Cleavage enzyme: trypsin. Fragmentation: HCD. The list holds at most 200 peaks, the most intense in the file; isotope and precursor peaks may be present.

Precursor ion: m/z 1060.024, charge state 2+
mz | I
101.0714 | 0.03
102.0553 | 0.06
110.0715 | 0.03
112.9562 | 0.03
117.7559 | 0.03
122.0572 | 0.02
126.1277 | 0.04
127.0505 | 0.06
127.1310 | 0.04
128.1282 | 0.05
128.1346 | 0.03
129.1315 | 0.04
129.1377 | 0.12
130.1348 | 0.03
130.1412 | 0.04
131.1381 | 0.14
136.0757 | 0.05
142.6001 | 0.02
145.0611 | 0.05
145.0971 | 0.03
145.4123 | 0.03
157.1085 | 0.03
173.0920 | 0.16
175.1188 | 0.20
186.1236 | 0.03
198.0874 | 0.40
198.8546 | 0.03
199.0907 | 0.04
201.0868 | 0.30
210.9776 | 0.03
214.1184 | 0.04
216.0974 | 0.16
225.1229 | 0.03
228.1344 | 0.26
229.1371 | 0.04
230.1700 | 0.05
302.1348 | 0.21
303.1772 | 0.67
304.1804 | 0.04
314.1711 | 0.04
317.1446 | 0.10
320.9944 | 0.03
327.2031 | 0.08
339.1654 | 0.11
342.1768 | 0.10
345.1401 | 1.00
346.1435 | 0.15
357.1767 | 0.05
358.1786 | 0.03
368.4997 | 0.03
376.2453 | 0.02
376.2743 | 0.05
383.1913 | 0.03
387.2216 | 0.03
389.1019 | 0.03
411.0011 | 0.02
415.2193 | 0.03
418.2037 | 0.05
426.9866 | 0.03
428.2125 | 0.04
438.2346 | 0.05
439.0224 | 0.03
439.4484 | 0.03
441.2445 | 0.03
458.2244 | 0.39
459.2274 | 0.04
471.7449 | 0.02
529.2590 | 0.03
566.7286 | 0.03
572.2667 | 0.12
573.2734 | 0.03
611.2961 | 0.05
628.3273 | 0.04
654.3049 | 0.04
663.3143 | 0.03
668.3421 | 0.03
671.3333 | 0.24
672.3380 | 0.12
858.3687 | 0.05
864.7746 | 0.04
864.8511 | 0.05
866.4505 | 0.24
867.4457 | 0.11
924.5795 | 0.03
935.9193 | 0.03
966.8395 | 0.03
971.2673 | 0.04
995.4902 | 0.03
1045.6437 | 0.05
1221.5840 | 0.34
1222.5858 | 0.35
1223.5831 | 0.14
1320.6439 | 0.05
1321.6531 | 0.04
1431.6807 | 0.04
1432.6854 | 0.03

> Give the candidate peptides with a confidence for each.
[Carbamyl]-TAELNVQVPEEPTHLDQR
Estimated confidence: confident, 99%

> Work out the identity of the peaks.
101.0714 -> imm Q, 102.0553 -> imm E, 110.0715 -> imm H, 145.0611 -> b1, 157.1085 -> y1-H2O, 173.0920 -> int. AE-CO, 175.1188 -> y1, 186.1236 -> int. NV-CO, 198.0874 -> b2-H2O, 199.0907 -> b2-H2O M+1, 201.0868 -> int. AE, 214.1184 -> int. NV, 216.0974 -> b2, 228.1344 -> int. LN, 229.1371 -> int. LN M+1, 303.1772 -> y2, 304.1804 -> y2 M+1, 314.1711 -> int. AEL, 317.1446 -> a3, 327.2031 -> int. LNV, 339.1654 -> int. ELN-H2O, 342.1768 -> int. NVQ, 345.1401 -> b3, 346.1435 -> b3 M+1, 357.1767 -> int. ELN, 358.1786 -> int. ELN M+1, 418.2037 -> y3, 428.2125 -> int. AELN, 441.2445 -> int. NVQV, 458.2244 -> b4, 459.2274 -> b4 M+1, 572.2667 -> b5, 573.2734 -> b5 M+1, 611.2961 -> y10++, 654.3049 -> b6-NH3, 668.3421 -> y5, 671.3333 -> b6, 672.3380 -> b6 M+1, 866.4505 -> y7, 995.4902 -> y8, 1221.5840 -> y10, 1222.5858 -> y10 M+1, 1223.5831 -> y10 M+2, 1320.6439 -> y11, 1321.6531 -> y11 M+1, 1431.6807 -> y12-NH3, 1432.6854 -> y12-NH3 M+1

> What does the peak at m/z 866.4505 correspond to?
mz=866.4505; ion=y7; description=the last 7 residues (PTHLDQR), charge 1+

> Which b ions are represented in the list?
b1, b2, b3, b4, b5 and b6.